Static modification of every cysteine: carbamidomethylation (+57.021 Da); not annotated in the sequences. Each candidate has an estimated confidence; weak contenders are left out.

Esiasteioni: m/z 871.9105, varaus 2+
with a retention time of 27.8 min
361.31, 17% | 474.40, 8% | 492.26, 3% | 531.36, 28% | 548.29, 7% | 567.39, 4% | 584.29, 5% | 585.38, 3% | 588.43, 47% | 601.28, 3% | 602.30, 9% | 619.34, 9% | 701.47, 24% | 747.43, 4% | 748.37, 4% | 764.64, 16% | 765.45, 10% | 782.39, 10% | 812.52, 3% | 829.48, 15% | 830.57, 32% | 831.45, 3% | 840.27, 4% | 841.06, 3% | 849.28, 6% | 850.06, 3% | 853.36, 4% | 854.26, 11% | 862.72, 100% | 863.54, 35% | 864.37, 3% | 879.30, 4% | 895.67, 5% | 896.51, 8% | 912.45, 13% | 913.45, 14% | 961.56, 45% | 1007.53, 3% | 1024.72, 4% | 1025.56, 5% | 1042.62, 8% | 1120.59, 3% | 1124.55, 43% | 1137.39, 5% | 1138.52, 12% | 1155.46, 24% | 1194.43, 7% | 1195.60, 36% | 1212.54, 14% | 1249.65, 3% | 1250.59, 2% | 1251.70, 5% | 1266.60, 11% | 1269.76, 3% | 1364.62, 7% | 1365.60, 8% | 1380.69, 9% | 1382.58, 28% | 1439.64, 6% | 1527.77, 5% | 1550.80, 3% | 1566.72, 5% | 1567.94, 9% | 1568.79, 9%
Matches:
1) TNFNAAYMELGGLGER (0.99)
Monoisotopic mass: 1741.8094 Da
Intensity explained: 78%
Backbone bonds with an ion: 14 of 15
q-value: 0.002
Peaks accounted for:
862.72 precursor-H2O++
588.43 y6
961.56 y9
1124.55 y10
1195.60 y11
830.57 y8
531.36 y5
1382.58 b13
1155.46 b10
701.47 y7
361.31 y3
764.64 y14++
1212.54 b11
913.45 b8
1138.52 b10-NH3
1266.60 y12
782.39 b7
602.30 b6-NH3
619.34 b6
1380.69 y13
1568.79 b15
1042.62 b9
1365.60 b13-NH3
896.51 b8-NH3
474.40 y4
1364.62 b13-H2O
548.29 b5
1439.64 b14
1527.77 y14
1025.56 b9-NH3
1251.70 b12-H2O
601.28 b6-H2O
1550.80 b15-H2O
831.45 y8 isotope
1269.76 b12
812.52 y8-H2O
1249.65 y12-NH3
1250.59 y12-NH3 isotope

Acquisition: Sample species: Doryteuthis pealeii. Experimental condition: extract: SDS-PAGE in-gel tryptic digest. Protease: trypsin. Spectra were acquired by CID fragmentation; the instrument was LTQ Orbitrap. Fragment tolerance: 0.5 m/z.